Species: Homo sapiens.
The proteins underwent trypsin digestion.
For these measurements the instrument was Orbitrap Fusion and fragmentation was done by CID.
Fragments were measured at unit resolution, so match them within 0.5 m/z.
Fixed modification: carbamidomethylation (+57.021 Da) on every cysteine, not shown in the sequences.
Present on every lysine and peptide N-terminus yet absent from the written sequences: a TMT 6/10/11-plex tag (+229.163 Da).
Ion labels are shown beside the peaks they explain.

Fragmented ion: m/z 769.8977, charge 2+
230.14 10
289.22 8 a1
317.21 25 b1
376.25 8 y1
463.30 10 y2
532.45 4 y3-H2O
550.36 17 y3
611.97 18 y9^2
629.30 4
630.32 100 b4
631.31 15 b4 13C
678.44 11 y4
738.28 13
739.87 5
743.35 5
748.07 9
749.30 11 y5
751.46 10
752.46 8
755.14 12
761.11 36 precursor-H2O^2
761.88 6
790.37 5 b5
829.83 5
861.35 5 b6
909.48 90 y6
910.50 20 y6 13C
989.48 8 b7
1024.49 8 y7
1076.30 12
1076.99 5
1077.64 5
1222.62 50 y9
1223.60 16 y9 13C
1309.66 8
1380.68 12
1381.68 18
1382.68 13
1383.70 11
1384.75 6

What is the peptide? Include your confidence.
SPTDCAQSSK (99%)